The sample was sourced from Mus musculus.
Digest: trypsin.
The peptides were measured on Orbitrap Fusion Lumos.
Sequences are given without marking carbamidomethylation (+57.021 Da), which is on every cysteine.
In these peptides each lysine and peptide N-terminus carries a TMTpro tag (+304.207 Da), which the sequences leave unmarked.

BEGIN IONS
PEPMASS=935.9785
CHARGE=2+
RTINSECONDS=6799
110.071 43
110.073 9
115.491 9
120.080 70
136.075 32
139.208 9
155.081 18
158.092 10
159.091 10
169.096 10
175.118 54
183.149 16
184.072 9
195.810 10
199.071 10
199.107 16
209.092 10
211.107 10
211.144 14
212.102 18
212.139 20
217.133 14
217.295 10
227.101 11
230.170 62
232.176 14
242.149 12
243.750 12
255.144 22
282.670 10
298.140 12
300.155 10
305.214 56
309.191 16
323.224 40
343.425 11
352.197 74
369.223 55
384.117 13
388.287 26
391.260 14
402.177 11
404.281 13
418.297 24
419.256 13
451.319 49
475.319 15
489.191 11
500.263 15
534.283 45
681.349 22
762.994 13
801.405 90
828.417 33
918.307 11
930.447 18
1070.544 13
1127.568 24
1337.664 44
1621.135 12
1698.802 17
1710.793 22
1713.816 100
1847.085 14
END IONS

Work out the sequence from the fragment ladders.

Precursor: m/z 935.9785; charge: 2+; neutral mass: 1869.942 Da.

y series, read from the C-terminus, beginning at water plus a proton (19.018):
y1 175.118: +156.100 = R
y3 369.223: +194.105 = maybe P + P
y4 500.263: +131.040 = M
y? 801.405: +301.142 = a stretch that the mass alone does not identify
y? 930.447: +129.042 = E
y? 1337.664: +407.217 = a stretch that the mass alone does not identify
Intact peptide (MH+) less the final y ion: 533.29 = a gap, perhaps D + N, after taking off the terminal +304.21

For the b series, read from the N-terminus and start from a proton (1.007):
b1 419.256: +418.249 = N with the terminal +304.21
b2 534.283: +115.027 = D
b3 681.349: +147.066 = F
b4 828.417: +147.068 = F
b6 1070.544: +242.127 = a gap, perhaps E + L/I
b7 1127.568: +57.024 = G

From b 828.417, y 930.447 and the neutral mass: 113.09 = L/I
From b 1127.568, y 500.263 and the neutral mass: 244.13 = a gap, perhaps F + P, or L/I + M

These steps get as far as NDFFLEG[244.13 Da]M[194.105 Da]R, leaving the gaps open. L stands for leucine or isoleucine, which have the same mass.

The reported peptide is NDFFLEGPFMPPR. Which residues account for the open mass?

Gap 244.13 -> PF (244.121)
Gap 194.105 -> PP (194.106)
The peptide's calculated mass is 1869.941 Da.

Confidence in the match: 99%
Peak identities:
175.118  y1
369.223  y3
500.263  y4
801.405  y7
930.447  y8
1337.664  y11
419.256  b1
534.283  b2
681.349  b3
828.417  b4
1070.544  b6
1127.568  b7
158.092  y1-17
255.144  y2-17
352.197  y3-17
391.260  a1
155.081  int GP
300.155  int LEG
120.080  imm. F
305.214  intact tag